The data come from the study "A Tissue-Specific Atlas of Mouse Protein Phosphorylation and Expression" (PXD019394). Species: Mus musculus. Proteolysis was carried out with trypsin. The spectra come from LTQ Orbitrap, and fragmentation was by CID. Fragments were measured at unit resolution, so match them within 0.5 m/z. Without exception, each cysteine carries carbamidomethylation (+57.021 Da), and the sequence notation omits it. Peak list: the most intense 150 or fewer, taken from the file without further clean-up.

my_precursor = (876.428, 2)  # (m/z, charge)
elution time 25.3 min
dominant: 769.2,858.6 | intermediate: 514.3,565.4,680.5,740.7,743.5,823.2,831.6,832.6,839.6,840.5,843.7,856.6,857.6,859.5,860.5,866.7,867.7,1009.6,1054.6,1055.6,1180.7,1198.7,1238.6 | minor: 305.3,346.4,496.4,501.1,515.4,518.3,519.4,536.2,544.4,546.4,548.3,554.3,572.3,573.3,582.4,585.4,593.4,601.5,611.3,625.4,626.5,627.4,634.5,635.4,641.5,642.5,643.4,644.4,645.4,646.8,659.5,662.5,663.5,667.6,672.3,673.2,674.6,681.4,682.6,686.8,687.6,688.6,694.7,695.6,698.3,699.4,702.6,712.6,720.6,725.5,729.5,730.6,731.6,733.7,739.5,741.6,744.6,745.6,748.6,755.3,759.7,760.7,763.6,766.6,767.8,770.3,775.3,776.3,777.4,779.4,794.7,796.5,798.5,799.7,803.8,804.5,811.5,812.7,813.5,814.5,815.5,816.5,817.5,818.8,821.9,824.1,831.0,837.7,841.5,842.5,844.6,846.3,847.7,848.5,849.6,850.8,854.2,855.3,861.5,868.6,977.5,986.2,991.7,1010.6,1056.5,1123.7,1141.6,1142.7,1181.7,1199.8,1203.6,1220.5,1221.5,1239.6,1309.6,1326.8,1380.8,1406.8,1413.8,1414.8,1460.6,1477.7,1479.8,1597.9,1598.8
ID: GPPSSQGSPVDTQPAAQK
Estimated probability: 99%
Molecular formula: C73H118N22O28; Calculated monoisotopic mass: 1750.8486 Da; Intensity explained: 37%; Backbone bonds with an ion: 12 of 17; From protein: Synaptojanin-1 (Synj1, Q8CHC4); Species: Mus musculus; Observed mass: 1750.841 Da; Peptide ends: one end was not made by the enzyme; Residues whose order the peaks leave open: G1-P2, P3-S4, P9-V10, P14-A15, Q17-K18
Peaks accounted for:
858.6 → y8
859.5 → y8+i
1054.6 → y10
514.3 → y5
867.7 → p-H2O²⁺
1198.7 → y12
743.5 → y7
1180.7 → y12-H2O
1055.6 → y10+i
1009.6 → b11
680.5 → b8-H2O
1238.6 → b13
1199.8 → y12+i
698.3 → b8
799.7 → y16²⁺
1141.6 → y11
554.3 → b6
744.6 → y7+i
515.4 → y5+i
1597.9 → y16
1239.6 → b13+i
1598.8 → y16+i
611.3 → b7
699.4 → b8+i
642.5 → y6
1010.6 → b11+i
725.5 → y7-H2O
625.4 → y6-NH3
1477.7 → b16
1123.7 → y11-H2O
496.4 → y5-H2O
1142.7 → y11+i
1406.8 → b15
593.4 → b7-H2O
1414.8 → y14+i
1326.8 → y13
346.4 → y3
1413.8 → y14